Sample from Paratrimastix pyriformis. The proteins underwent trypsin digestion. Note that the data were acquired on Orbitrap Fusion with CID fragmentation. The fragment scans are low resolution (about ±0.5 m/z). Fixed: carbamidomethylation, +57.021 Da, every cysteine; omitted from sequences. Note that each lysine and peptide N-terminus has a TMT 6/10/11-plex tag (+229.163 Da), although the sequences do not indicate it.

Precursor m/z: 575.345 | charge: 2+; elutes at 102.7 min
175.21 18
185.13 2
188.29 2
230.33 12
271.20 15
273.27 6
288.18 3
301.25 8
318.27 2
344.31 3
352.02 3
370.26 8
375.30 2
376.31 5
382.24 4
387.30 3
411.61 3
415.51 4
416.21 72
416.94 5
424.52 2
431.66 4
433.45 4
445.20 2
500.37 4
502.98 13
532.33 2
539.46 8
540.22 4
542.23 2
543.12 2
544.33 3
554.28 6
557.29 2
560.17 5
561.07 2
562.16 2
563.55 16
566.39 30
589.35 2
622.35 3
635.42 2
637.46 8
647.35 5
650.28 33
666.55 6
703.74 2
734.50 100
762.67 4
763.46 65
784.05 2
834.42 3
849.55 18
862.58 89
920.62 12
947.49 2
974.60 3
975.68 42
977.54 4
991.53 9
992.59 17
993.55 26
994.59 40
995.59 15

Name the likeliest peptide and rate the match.
ADSFIVLR - 99%

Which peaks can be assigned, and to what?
{"y1": 175.21, "y2-NH3": 271.20, "a1": 273.27, "y2": 288.18, "b1": 301.25, "y3-NH3": 370.26, "y3": 387.30, "b2": 416.21, "y4": 500.37, "prec-H2O++": 566.39, "a4": 622.35, "y5": 647.35, "b4": 650.28, "y6": 734.50, "b5": 763.46, "y7": 849.55, "b6": 862.58, "b7": 975.68}